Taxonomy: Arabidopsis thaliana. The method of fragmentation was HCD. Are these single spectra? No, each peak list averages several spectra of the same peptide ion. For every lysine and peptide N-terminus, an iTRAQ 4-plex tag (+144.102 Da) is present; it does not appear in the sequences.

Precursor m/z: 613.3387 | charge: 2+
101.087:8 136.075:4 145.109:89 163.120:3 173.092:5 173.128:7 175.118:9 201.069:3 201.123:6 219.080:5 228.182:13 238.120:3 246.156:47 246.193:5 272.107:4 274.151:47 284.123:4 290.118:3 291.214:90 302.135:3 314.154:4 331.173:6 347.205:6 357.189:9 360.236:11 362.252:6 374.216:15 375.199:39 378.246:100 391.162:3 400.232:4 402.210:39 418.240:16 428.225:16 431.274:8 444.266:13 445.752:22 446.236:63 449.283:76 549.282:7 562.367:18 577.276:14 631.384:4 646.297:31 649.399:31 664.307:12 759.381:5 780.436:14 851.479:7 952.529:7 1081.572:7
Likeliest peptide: ETAMSIASK (0.99)
Modifications: only the fixed ones
Formula: C46[13C]6H92N12[15N]2O17S
Bonds covered: 8 of 8
Order not fixed by the main ion series: none
Fragment ions:
101.087 8 n/a
136.075 4 n/a
145.109 89 intact tag
163.120 3 n/a
173.092 5 int TA
173.128 7 int SI-CO
175.118 9 n/a
201.069 3 int MS-H2O
201.123 6 int SI
219.080 5 int MS
228.182 13 n/a
238.120 3 n/a
246.156 47 a1
246.193 5 n/a
272.107 4 int AMS-H2O
274.151 47 b1
284.123 4 n/a
290.118 3 int AMS
291.214 90 y1
302.135 3 n/a
314.154 4 n/a
331.173 6 n/a
347.205 6 a2
357.189 9 b2-H2O
360.236 11 y2-H2O
362.252 6 n/a
374.216 15 n/a
375.199 39 b2
378.246 100 y2
391.162 3 int TAMS
400.232 4 n/a
402.210 39 n/a
418.240 16 a3
428.225 16 b3-H2O
431.274 8 y3-H2O
444.266 13 n/a
445.752 22 n/a
446.236 63 b3
449.283 76 y3
549.282 7 a4
562.367 18 y4
577.276 14 b4
631.384 4 y5-H2O
646.297 31 b5-H2O
649.399 31 y5
664.307 12 b5
759.381 5 b6-H2O
780.436 14 y6
851.479 7 y7
952.529 7 y8
1081.572 7 n/a